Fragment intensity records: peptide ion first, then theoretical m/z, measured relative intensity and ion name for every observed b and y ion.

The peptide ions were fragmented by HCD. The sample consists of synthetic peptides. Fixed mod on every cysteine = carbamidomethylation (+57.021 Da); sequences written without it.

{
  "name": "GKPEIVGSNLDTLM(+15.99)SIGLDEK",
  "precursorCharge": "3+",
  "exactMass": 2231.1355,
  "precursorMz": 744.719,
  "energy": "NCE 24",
  "msms": {"147.113": [11, "y1"],"186.124": [29, "b2"],"276.155": [19, "y2"],"391.182": [25, "y3"],"441.738": [10, "b9^2"],"454.723": [21, "y8^2"],"504.266": [9, "y4"],"511.265": [34, "y9^2"],"525.303": [16, "b5"],"561.288": [75, "y5"],"561.789": [18, "y10^2"],"606.317": [29, "b12^2"],"624.372": [18, "b6"],"662.859": [9, "b13^2"],"674.372": [16, "y6"],"736.377": [13, "b14^2"],"761.404": [55, "y7"],"836.435": [11, "b16^2"],"882.468": [24, "b9"],"908.439": [100, "y8"],"995.552": [8, "b10"],"1021.523": [27, "y9"],"1024.017": [11, "y19^2"],"1110.579": [24, "b11"],"1122.571": [21, "y10"],"1211.627": [27, "b12"],"1237.598": [31, "y11"],"1324.711": [10, "b13"]}
}

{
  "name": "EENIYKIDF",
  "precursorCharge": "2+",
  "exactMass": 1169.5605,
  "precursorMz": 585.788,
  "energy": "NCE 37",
  "msms": {"166.086": [100, "y1"],"259.092": [48, "b2"],"281.113": [45, "y2"],"373.135": [36, "b3"],"394.197": [7, "y3"],"486.219": [7, "b4"],"522.292": [73, "y4"],"685.356": [60, "y5"],"798.440": [4, "y6"],"890.462": [4, "b7"]}
}

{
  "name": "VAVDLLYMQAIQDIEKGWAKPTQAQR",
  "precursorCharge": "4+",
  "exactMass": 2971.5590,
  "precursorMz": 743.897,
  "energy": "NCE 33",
  "msms": {"171.113": [59, "b2"],"175.119": [9, "y1"],"270.181": [7, "b3"],"303.178": [2, "y2"],"350.690": [6, "y6^2"],"374.215": [5, "y3"],"385.208": [16, "b4"],"414.738": [5, "y7^2"],"498.292": [10, "b5"],"502.273": [4, "y4"],"543.296": [3, "y9^2"],"571.807": [6, "y10^2"],"585.976": [1, "y15^3"],"603.321": [5, "y5"],"611.376": [4, "b6"],"623.671": [1, "y16^3"],"635.854": [11, "y11^2"],"647.350": [3, "y17^3"],"690.036": [5, "y18^3"],"700.374": [100, "y6"],"733.716": [8, "y19^3"],"756.918": [14, "y13^2"],"774.440": [3, "b7"],"788.071": [9, "y20^3"],"814.431": [20, "y14^2"],"825.765": [4, "y21^3"],"828.469": [16, "y7"],"863.460": [2, "y22^3"],"878.460": [33, "y15^2"],"899.506": [20, "y8"],"905.480": [1, "b8"],"935.003": [31, "y16^2"],"970.521": [46, "y17^2"],"1034.550": [30, "y18^2"],"1085.585": [9, "y9"],"1100.071": [32, "y19^2"],"1142.607": [24, "y10"],"1181.602": [23, "y20^2"],"1238.144": [6, "y21^2"],"1270.702": [8, "y11"],"1294.686": [2, "y22^2"],"1352.200": [1, "y23^2"],"1399.744": [5, "y12"],"1401.734": [1, "y24^2"],"1512.828": [2, "y13"],"1627.855": [2, "y14"]}
}

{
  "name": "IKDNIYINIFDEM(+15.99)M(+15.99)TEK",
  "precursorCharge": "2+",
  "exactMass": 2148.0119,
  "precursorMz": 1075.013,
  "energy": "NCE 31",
  "msms": {"147.113": [17, "y1"],"242.186": [48, "b2"],"276.155": [14, "y2"],"357.213": [53, "b3"],"377.203": [27, "y3"],"471.256": [100, "b4"],"524.238": [38, "y4"],"584.340": [88, "b5"],"671.274": [25, "y5"],"747.404": [92, "b6"],"800.316": [40, "y6"],"860.488": [66, "b7"],"915.343": [36, "y7"],"974.531": [34, "b8"],"1018.471": [14, "y16^2"],"1062.412": [71, "y8"],"1087.615": [26, "b9"],"1175.496": [30, "y9"],"1234.683": [10, "b10"],"1289.539": [79, "y10"],"1402.623": [43, "y11"],"1478.753": [5, "b12"],"1565.686": [57, "y12"],"1678.770": [8, "y13"],"1792.813": [6, "y14"],"1907.840": [8, "y15"]}
}